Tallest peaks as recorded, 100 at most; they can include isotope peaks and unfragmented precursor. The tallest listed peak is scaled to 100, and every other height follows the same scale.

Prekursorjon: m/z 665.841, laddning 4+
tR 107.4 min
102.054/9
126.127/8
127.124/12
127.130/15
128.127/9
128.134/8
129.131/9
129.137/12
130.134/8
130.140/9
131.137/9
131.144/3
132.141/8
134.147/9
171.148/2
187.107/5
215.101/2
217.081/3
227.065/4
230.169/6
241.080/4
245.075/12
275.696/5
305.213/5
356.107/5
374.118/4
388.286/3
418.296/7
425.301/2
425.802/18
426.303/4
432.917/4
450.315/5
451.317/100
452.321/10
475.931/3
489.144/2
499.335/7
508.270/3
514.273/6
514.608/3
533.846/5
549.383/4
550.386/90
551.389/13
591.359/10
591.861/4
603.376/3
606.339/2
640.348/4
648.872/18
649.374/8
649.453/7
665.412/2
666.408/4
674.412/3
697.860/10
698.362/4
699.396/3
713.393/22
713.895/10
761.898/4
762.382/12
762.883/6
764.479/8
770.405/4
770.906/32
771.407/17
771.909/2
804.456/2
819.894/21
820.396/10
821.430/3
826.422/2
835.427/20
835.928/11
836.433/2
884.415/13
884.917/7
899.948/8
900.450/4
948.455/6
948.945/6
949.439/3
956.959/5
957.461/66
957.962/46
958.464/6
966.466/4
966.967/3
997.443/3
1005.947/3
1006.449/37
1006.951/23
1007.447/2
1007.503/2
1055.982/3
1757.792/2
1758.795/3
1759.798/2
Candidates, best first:
1. (+304.21)-LK(+304.21)FS(+79.97)DDEDEEDVVK(+304.21) (confident)
Molecular formula: C95[13C]21H186N19[15N]6O42P
Monoisotopic mass: 2659.3451 Da
Precursor neutral mass: 2659.335 Da
Order not shown by the fragments: S4-D5
Identified fragments:
102.054  imm. E
126.127  tag reporter
127.124  tag reporter
127.130  tag reporter
128.127  tag reporter
128.134  tag reporter
129.131  tag reporter
129.137  tag reporter
130.134  tag reporter
130.140  tag reporter
131.137  tag reporter
131.144  tag reporter
132.141  tag reporter
134.147  tag reporter
187.107  DV-CO internal
215.101  DV internal
217.081  DE-CO internal
227.065  DE-H2O internal
245.075  DE internal
275.696  y2(2+)
305.213  tag ion
356.107  EDE-H2O internal
374.118  EDE internal
418.296  b1
425.802  b2(2+)
426.303  b2(2+) iso1
451.317  y1
452.321  y1 iso1
489.144  DEDE internal
499.335  b3(2+)
533.846  b4-H3PO4(2+)
550.386  y2
551.389  y2 iso1
591.359  b5-H3PO4(2+)
591.861  b5-H3PO4(2+) iso1
640.348  b5(2+)
648.872  b6-H3PO4(2+)
649.374  b6-H3PO4(2+) iso1
649.453  y3
697.860  b6(2+)
698.362  b6(2+) iso1
713.393  b7-H3PO4(2+)
713.895  b7-H3PO4(2+) iso1
762.382  b7(2+)
762.883  b7(2+) iso1
764.479  y4
770.906  b8-H3PO4(2+)
771.407  b8-H3PO4(2+) iso1
771.909  b8-H3PO4(2+) iso2
819.894  b8(2+)
820.396  b8(2+) iso1
835.427  b9-H3PO4(2+)
835.928  b9-H3PO4(2+) iso1
836.433  b9-H3PO4(2+) iso2
884.415  b9(2+)
884.917  b9(2+) iso1
899.948  b10-H3PO4(2+)
900.450  b10-H3PO4(2+) iso1
957.461  b11-H3PO4(2+)
957.962  b11-H3PO4(2+) iso1
958.464  b11-H3PO4(2+) iso2
997.443  b11-H2O(2+)
1006.449  b11(2+)
1006.951  b11(2+) iso1
1007.447  b11(2+) iso2
1055.982  b12(2+)

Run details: The sample: fraction: 5. The proteins were cleaved with trypsin. Fragmentation technique: HCD.